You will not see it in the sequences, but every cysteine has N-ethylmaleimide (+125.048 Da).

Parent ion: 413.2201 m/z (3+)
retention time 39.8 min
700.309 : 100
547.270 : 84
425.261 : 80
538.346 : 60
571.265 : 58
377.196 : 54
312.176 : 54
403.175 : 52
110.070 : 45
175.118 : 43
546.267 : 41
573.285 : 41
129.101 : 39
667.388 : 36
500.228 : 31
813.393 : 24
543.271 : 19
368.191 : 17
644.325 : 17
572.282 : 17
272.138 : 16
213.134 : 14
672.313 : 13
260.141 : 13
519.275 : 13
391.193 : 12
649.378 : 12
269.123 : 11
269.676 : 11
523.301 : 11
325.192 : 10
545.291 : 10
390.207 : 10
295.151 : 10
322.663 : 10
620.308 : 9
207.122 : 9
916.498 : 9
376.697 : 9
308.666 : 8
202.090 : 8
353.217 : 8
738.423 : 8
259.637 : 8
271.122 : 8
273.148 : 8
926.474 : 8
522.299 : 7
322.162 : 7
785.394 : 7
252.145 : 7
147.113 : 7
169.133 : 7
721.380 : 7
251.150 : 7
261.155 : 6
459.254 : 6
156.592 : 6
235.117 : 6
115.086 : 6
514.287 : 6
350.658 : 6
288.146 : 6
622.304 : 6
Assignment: MRDPAELLHR (prob. 99%)
Modified residues: none; Formula: C52H88N18O15S; Monoisotopic mass: 1236.6397 Da; Mass error: -1.0 ppm; Share of listed intensity explained: 58%; Backbone bonds with an ion: 8 of 9; Specificity: one end was not made by the enzyme
Matched peaks: 110.070 is imm H; 156.592 is y_2++; 175.118 is y_1+; 202.090 is b_3++; 213.134 is y_3++; 251.150 is int LH; 269.676 is y_4++; 271.122 is b_2-NH3+; 288.146 is b_2+; 295.151 is y_2-NH3+; 312.176 is y_2+; 325.192 is y_5-H2O++; 350.658 is b_6++; 403.175 is b_3+; 425.261 is y_3+; 500.228 is b_4+; 538.346 is y_4+; 543.271 is a_5+; 545.291 is y_9-NH3++; 571.265 is b_5+; 649.378 is y_5-H2O+; 667.388 is y_5+; 672.313 is a_6+; 700.309 is b_6+; 738.423 is y_6+; 785.394 is a_7+; 813.393 is b_7+; 926.474 is b_8+

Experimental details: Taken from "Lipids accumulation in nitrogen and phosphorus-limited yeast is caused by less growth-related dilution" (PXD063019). The study covers Yarrowia lipolytica and Rhodotorula toruloides. Conditions of this sample: strain: IFO0880; material: cells; method: label-free data-dependent acquisition, Orbitrap Fusion Lumos. The digest was prepared with trypsin. Fragmentation: HCD.